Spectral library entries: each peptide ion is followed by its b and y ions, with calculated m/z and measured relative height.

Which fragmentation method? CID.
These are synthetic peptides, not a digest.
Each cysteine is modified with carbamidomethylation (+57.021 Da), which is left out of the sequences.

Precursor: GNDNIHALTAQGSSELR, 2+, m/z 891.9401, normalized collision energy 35
288.203  0.070 <y2>
401.142  0.030 <b4>
417.246  0.020 <y3>
468.730  0.040 <b9²⁺>
504.278  0.040 <y4>
514.226  0.080 <b5>
591.310  0.060 <y5>
635.331  0.320 <y12²⁺>
648.331  0.330 <y6>
651.284  0.340 <b6>
691.873  0.050 <y13²⁺>
722.322  0.470 <b7>
748.894  0.180 <y14²⁺>
776.390  0.270 <y7>
806.408  0.110 <y15²⁺>
835.406  0.450 <b8>
847.427  0.520 <y8>
863.429  0.020 <y16²⁺>
936.453  0.210 <b9>
948.474  0.980 <y9>
1007.490  0.140 <b10>
1061.559  0.930 <y10>
1132.596  1.000 <y11>
1135.549  0.190 <b11>
1192.571  0.050 <b12>
1269.655  0.910 <y12>
1279.603  0.050 <b13>
1382.739  0.040 <y13>
1495.677  0.080 <b15>
1496.782  0.050 <y14>
1608.761  0.050 <b16>

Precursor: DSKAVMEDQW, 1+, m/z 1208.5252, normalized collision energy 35
402.198  0.040 <b4>
501.267  0.160 <b5>
577.225  0.030 <y4>
632.307  0.160 <b6>
708.266  0.180 <y5>
761.350  0.390 <b7>
807.334  0.110 <y6>
876.377  0.830 <b8>
878.371  0.110 <y7>
1004.435  0.820 <b9>
1006.466  0.260 <y8>
1093.498  1.000 <y9>

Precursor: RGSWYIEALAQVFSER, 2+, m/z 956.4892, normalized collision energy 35
304.162  0.011 <y2>
391.194  0.044 <y3>
482.238  0.088 <b8²⁺>
487.241  0.055 <b4>
538.262  0.143 <y4>
574.298  0.088 <b10²⁺>
575.299  0.011 <y10²⁺>
631.841  0.011 <y11²⁺>
637.330  0.110 <y5>
638.328  0.066 <b11²⁺>
650.305  0.088 <b5>
687.862  0.088 <b12²⁺>
713.372  0.022 <y12²⁺>
761.396  0.022 <b13²⁺>
763.389  0.154 <b6>
765.389  0.132 <y6>
806.412  0.011 <y13²⁺>
836.426  0.275 <y7>
849.928  0.044 <y14²⁺>
878.439  0.033 <y15²⁺>
892.431  1.000 <b7>
949.510  0.264 <y8>
963.468  0.231 <b8>
1020.547  0.989 <y9>
1076.552  0.330 <b9>
1147.589  0.297 <b10>
1149.590  0.341 <y10>
1262.674  0.264 <y11>
1275.648  0.439 <b11>
1374.716  0.341 <b12>
1425.737  0.143 <y12>
1521.785  0.198 <b13>
1608.817  0.066 <b14>
1611.817  0.066 <y13>
1698.849  0.110 <y14>
1737.859  0.417 <b15>
1755.870  0.253 <y15>